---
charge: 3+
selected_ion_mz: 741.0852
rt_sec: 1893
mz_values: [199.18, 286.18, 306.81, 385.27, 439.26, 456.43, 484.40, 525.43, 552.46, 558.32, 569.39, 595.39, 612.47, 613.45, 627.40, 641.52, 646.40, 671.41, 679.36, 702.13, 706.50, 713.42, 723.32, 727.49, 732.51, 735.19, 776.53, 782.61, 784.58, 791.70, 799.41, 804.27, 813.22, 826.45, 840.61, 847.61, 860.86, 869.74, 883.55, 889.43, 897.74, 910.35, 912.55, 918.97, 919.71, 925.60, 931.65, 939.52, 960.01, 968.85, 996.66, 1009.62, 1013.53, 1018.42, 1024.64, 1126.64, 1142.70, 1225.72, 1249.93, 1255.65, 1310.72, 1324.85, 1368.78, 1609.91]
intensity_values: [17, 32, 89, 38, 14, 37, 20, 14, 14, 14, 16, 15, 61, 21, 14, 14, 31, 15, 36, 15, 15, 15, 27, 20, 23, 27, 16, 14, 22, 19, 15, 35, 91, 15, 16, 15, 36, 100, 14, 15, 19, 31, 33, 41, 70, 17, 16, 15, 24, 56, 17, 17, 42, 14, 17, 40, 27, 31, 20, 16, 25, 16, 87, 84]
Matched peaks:
612.47 → y5
306.81 → y5²⁺
727.49 → y6
840.61 → y7
456.43 → y8²⁺
641.52 → y11²⁺
784.58 → y14²⁺
813.22 → y15²⁺
869.74 → y16²⁺
918.97 → y17²⁺
968.85 → y18²⁺
646.40 → y18³⁺
1018.42 → y19²⁺
679.36 → y19³⁺
286.18 → b3
385.27 → b4
484.40 → b5
826.45 → b9
1310.72 → b13
1609.91 → b16
889.43 → b18²⁺
595.39 → y5-NH3
569.39 → a6
735.19 → precursor-H2O³⁺
613.45 → y5 13C
Candidates, best first: {"GEVVVIGATNRVDAIDPALRR": "secure"}
Mods: none
Calculated mass: 2220.2339 Da
Precursor neutral mass: 2220.234 Da
Order not fixed by the main ion series: G1-E2, A8-T9, R11-D13, P17-A18, L19-R21

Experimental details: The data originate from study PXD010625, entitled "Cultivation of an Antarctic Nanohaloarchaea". Protease for the digest: trypsin. Note that the instrument was Orbitrap Fusion Lumos. Fragment m/z values are accurate only to about 0.5.